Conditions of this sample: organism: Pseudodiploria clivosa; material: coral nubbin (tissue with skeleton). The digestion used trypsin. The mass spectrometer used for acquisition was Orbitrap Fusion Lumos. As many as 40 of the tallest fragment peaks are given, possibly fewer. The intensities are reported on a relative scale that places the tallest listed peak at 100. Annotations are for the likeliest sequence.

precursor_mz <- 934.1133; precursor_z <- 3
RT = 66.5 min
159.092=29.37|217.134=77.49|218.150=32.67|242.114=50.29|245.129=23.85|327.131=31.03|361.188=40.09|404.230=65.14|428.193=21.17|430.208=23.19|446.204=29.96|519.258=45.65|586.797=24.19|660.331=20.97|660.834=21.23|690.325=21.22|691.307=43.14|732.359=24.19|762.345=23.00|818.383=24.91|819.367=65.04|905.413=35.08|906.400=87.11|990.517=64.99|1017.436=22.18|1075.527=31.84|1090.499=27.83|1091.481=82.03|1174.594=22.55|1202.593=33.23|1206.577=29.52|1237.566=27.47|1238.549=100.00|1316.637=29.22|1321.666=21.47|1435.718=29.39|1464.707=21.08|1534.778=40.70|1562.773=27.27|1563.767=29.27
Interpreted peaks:
218.15: y2
404.23: y3
519.26: y4
691.31: y6
762.35: y7
819.37: y8
906.40: y9
1091.48: y11
1238.55: y12
1206.58: y22^2+
242.11: b3
446.20: b5
990.52: b9
1202.59: b11
1316.64: b12
732.36: b13^2+
1562.77: b14
1017.44: y10-NH3
428.19: b5-H2O
1534.78: a14
217.13: int PF-CO
245.13: int PF
327.13: int PDN
361.19: int NFV
430.21: int PFGQ
159.09: imm(W)
1563.77: b14 isotope
Best candidate: SGPFGQIFRPDNFVFGQSGAGN[Deamidated]N[Deamidated]WAK - 98%
PTMs: deamidation on N22 and deamidation on N23
Molecular formula: C128H178N34O38
Mass error: +5.0 ppm
Intensity explained: 78%
Backbone bonds with an ion: 16 of 25
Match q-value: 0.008
Measured neutral mass: 2799.318 Da